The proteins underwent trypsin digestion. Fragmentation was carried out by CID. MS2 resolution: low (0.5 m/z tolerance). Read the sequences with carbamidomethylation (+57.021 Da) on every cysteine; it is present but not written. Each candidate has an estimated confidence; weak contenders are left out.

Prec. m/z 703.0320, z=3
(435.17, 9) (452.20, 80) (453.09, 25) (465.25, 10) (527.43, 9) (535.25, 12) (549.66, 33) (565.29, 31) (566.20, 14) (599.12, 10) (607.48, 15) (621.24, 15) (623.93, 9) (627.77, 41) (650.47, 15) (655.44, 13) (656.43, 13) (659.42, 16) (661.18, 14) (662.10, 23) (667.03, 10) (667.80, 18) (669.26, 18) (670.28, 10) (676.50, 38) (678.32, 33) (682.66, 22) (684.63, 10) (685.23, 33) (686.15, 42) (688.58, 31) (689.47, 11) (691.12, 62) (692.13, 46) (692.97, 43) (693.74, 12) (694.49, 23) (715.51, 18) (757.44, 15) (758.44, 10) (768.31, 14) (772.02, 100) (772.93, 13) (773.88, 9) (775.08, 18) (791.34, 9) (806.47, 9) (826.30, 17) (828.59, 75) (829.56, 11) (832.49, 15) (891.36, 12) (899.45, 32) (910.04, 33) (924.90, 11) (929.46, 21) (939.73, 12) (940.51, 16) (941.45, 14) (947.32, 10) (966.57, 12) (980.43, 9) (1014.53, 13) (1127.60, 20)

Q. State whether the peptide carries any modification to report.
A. No reportable modification.

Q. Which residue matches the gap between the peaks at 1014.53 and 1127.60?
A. A difference of 113.07 is observed; it matches leucine or isoleucine (L/I), residue mass 113.08.

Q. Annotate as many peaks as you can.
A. 435.17 is y3-NH3; 452.20 is y3; 453.09 is y3 13C; 565.29 is y4; 566.20 is y4 13C; 678.32 is y5; 715.51 is b13++; 768.31 is b7; 772.02 is b14++; 806.47 is y6; 828.59 is b15++; 899.45 is b8; 910.04 is b16++; 980.43 is y8; 1014.53 is b9; 1127.60 is b10

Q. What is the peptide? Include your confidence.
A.
1. LQDGIQLMDISSQILYNR	near certain